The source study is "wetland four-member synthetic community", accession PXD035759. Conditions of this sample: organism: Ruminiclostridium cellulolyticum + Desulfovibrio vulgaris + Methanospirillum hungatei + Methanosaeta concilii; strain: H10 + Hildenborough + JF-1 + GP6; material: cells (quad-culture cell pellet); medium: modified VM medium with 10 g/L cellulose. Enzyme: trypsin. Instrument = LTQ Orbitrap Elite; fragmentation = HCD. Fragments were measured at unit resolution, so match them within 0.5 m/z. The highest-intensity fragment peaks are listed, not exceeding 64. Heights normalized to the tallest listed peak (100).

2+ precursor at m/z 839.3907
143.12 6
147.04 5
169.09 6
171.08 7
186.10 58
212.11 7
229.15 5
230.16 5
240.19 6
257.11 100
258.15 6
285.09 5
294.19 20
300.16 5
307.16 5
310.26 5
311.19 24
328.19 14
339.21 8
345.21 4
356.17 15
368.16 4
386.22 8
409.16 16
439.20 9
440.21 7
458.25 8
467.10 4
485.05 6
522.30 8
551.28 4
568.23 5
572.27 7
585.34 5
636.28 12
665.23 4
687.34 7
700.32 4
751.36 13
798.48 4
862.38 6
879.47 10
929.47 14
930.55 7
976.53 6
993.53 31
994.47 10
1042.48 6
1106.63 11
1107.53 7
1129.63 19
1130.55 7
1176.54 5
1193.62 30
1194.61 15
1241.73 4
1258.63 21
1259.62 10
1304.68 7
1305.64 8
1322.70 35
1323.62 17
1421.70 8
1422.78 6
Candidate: ANAVESLNQDNLDM[Oxidation]K (99%)
Modified residues: oxidation on M14
Formula: C67H112N20O28S
Error: -0.4 ppm
Cleavages seen: 13 of 14
Protein match: Phage shock protein A, PspA (Ccel_0025, B8I3T6)
Organism: Ruminiclostridium cellulolyticum
Measured neutral mass: 1676.767 Da
Peaks accounted for:
143.12 6 none
147.04 5 y1
169.09 6 b2-NH3
171.08 7 none
186.10 58 b2
212.11 7 none
229.15 5 a3
230.16 5 none
240.19 6 b3-NH3
257.11 100 b3
258.15 6 none
285.09 5 none
294.19 20 y2
300.16 5 none
307.16 5 none
310.26 5 none
311.19 24 none
328.19 14 a4
339.21 8 b4-NH3
345.21 4 none
356.17 15 b4
368.16 4 none
386.22 8 none
409.16 16 y3
439.20 9 none
440.21 7 none
458.25 8 none
467.10 4 none
485.05 6 none
522.30 8 y4
551.28 4 none
568.23 5 none
572.27 7 b6
585.34 5 none
636.28 12 y5
665.23 4 none
687.34 7 none
700.32 4 none
751.36 13 y6
798.48 4 none
862.38 6 y7-NH3
879.47 10 y7
929.47 14 none
930.55 7 none
976.53 6 y8-NH3
993.53 31 y8
994.47 10 y8 iso1
1042.48 6 b10
1106.63 11 y9
1107.53 7 y9 iso1
1129.63 19 none
1130.55 7 none
1176.54 5 y10-NH3
1193.62 30 y10
1194.61 15 y10 iso1
1241.73 4 a12
1258.63 21 none
1259.62 10 none
1304.68 7 y11-H2O
1305.64 8 y11-NH3
1322.70 35 y11
1323.62 17 y11 iso1
1421.70 8 y12
1422.78 6 y12 iso1